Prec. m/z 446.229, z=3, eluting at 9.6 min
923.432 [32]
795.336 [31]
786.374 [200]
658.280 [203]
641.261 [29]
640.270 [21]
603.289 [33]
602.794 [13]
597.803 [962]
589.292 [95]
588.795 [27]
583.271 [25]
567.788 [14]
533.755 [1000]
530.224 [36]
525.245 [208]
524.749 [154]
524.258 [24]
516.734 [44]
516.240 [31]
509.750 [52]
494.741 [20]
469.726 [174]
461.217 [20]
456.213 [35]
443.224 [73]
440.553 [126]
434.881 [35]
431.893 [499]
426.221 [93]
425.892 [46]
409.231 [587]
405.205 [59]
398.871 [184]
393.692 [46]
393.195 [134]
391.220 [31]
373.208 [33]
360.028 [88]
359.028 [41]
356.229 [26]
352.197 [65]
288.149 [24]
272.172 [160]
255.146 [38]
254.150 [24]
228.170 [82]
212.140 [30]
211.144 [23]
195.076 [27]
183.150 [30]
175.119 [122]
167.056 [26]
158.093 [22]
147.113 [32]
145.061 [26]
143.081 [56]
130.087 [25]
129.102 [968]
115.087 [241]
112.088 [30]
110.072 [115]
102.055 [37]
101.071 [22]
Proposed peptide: (+43.01)-VKQEREDHPR, probability 99%
Monoisotopic mass: 1335.6644 Da; Cleavages seen: 8 of 9; Organism: Homo sapiens; Stretches of unproven order: R5-E6
Annotation:
175.119	y1
272.172	y2
409.231	y3
524.258	y4
405.205	y6^2
469.726	y7^2
533.755	y8^2
597.803	y9^2
398.871	y9^3
143.081	b1
158.093	y1-NH3
255.146	y2-NH3
391.220	y3-H2O
461.217	y7-NH3^2
525.245	y8-NH3^2
588.795	y9-H2O^2
589.292	y9-NH3^2
254.150	b2-NH3
456.213	b7-NH3^2
524.749	b8-NH3^2
115.087	a1
440.553	precursor-NH3^3
530.224	int. ERED
101.071	immonium Q
102.055	immonium E
110.072	immonium H
112.088	immonium R-NH3

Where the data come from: Organism(s): Homo sapiens. Sample conditions: strain: U2OS; treatment: hydroxyurea; time: 2 h; extract: His10-SUMO-2 conjugate purification (denaturing). enzyme=trypsin. Fragmentation technique: HCD.